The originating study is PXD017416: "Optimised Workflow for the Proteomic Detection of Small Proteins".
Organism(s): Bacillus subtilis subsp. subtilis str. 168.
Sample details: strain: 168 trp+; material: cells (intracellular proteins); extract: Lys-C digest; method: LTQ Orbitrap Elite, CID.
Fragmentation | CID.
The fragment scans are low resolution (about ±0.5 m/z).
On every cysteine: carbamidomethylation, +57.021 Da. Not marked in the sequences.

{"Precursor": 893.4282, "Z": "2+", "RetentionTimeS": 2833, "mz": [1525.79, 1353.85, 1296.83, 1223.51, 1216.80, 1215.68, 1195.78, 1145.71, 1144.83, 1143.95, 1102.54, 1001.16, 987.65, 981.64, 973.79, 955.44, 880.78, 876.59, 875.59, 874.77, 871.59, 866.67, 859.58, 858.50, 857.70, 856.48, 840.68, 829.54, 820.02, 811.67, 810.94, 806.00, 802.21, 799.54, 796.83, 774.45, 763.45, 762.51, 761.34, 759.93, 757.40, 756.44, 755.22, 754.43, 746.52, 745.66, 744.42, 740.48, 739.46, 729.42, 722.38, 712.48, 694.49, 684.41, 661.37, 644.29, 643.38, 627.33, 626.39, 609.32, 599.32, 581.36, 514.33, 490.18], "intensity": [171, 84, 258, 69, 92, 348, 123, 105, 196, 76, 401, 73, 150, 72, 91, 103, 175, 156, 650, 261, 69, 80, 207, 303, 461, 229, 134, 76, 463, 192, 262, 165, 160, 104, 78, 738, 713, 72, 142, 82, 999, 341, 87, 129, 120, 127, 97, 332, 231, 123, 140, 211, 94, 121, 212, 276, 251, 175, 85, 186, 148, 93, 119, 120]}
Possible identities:
1. TLENLLDMHQTGGDIE (prob. 90%)
Error: +9.4 ppm
Backbone bonds with an ion: 9 of 15
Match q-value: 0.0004
Source protein: Acetyl-coenzyme A carboxylase carboxyl transferase subunit beta (accD, C0SP93)
Location: 271-286
Taxon: Bacillus subtilis
Termini: one end was not made by the enzyme
Order not fixed by the main ion series: T1-L5, H9-Q10, G13-D14
Peak assignments:
| m/z | ion |
|---|---|
| 490.18 | y5+ |
| 684.41 | b6+ |
| 763.45 | b14++ |
| 799.54 | b7+ |
| 820.02 | b15++ |
| 856.48 | y8+ |
| 987.65 | y9+ |
| 1102.54 | y10+ |
| 1195.78 | b10+ |
| 1215.68 | y11+ |
| 1216.80 | y11+ isotope |
| 1296.83 | b11+ |
| 1353.85 | b12+ |
| 1525.79 | b14+ |